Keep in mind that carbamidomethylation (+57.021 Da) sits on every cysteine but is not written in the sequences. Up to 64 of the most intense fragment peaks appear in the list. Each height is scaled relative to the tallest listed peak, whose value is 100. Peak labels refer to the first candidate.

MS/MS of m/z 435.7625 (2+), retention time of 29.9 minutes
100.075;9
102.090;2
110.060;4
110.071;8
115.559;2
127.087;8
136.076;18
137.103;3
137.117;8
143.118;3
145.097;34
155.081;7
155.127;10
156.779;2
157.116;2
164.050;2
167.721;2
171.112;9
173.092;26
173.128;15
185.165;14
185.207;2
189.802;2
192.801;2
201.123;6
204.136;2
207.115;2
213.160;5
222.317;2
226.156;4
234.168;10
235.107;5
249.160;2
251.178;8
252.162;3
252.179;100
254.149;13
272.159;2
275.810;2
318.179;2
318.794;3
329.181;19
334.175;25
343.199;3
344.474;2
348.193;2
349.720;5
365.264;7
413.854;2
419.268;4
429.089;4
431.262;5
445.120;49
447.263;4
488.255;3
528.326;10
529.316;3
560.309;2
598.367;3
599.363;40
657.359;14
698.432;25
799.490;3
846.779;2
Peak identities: y1 (155.127); y2 (252.179); y3 (365.264); y4 (528.326); y5 (599.363); y6 (698.432); y6^2 (349.720); b2 (173.092); b3 (272.159); b4 (343.199); y1-H2O (137.117); y2-H2O (234.168); b2-H2O (155.081); b3-H2O (254.149); b5-H2O (488.255); a2 (145.097); internal VA-CO (143.118); internal VA (171.112); internal TV-CO (173.128); internal TV (201.123); internal AY-CO (207.115); internal AY (235.107); internal VAY (334.175); internal AYI (348.193); immonium Y (136.076)
Shortlist: {"ATVAYIPK[Label:13C(6)15N(2)]": "99%"}
Modified residues: a heavy SILAC label on K8
Calculated monoisotopic mass: 869.5102 Da
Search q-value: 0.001
Source protein: GTP cyclohydrolase 1 (folE, P0A6T7)
Neutral mass: 869.510 Da
Stretches of unproven order: A1-T2

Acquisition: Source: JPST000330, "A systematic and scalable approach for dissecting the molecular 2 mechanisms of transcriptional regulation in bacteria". The material is from Escherichia coli. Digestion of the proteins employed trypsin. Fragmentation by HCD; spectra measured on LTQ Orbitrap Elite.